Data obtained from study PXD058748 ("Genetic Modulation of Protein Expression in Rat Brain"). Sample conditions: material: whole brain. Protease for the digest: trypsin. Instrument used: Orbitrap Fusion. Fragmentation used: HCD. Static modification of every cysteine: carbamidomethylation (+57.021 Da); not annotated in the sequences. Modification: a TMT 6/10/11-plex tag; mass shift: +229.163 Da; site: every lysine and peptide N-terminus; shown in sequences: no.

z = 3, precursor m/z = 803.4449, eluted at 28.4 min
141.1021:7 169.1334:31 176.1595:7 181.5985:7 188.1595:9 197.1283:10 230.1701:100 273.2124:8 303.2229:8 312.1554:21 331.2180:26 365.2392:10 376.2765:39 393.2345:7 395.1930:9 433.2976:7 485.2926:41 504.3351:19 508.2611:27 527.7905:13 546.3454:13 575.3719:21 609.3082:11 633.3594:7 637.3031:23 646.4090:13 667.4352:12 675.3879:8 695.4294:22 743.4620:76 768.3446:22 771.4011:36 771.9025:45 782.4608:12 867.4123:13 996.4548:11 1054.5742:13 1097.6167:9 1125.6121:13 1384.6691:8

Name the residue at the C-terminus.
That is lysine (K).

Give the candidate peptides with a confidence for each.
TPGPLSSQGAPVDTQPAAQK (prob. 99%)

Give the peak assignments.
376.2765 y1 | 504.3351 y2 | 575.3719 y3 | 646.4090 y4 | 743.4620 y5 | 331.2180 b1 | 485.2926 b3 | 695.4294 b5 | 782.4608 b6 | 1054.5742 b9 | 1125.6121 b10 | 633.3594 y10-H2O++ | 303.2229 a1 | 667.4352 a5 | 1097.6167 a10 | 312.1554 int PVD | 230.1701 cleaved tag

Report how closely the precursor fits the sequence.
The theoretical m/z is 803.4444, which gives an error of +0.7 ppm.

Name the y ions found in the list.
y1, y2, y3, y4 and y5.

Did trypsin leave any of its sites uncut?
No site was missed.

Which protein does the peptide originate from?
Synaptojanin-1 (Synj1, Q62910), residues 1075 to 1094.